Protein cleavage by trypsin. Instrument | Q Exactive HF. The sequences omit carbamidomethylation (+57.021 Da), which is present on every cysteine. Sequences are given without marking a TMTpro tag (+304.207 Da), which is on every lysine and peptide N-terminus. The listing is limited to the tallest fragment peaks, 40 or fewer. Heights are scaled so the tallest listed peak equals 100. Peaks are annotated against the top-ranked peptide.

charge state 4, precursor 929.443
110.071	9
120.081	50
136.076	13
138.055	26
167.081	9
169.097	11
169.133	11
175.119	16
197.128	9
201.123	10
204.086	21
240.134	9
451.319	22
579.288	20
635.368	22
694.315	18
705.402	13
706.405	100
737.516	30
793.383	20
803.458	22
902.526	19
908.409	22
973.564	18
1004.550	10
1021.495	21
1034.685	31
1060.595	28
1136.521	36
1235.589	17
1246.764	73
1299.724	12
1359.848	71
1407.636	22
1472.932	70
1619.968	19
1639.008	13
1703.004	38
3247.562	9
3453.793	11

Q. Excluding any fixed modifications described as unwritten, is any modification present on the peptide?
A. Yep: oxidation on M9, phosphorylation on T10 and phosphorylation on S12.

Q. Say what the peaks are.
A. 175.12 y1 +R, 579.29 y5, 694.32 y6 +D, 793.38 y7 +V, 908.41 y8 +D, 1021.50 y9 +L, 1136.52 y10 +D, 1235.59 y11 +V, 1407.64 y13 +GD, 737.52 b1 +K, 1034.69 b4 +PVT, 1246.76 b6 +PD, 1359.85 b7 +L, 1472.93 b8 +L, 1619.97 b9 +M(ox), 1703.00 b10-H3PO4, 169.13 int PV-CO, 197.13 int PV, 201.12 int VT, 120.08 F immonium

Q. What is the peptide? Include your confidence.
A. KPVTPDLLM(ox)T(ph)PS(ph)DQGDVDLDVDFAADR (99%)

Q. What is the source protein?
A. Sodium-dependent proline transporter (Slc6a7, P28573), residues 11 to 37.

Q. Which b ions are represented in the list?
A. b1, b4, b6, b7, b8 and b9.

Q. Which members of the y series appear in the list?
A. y1, y5, y6, y7, y8, y9, y10, y11 and y13.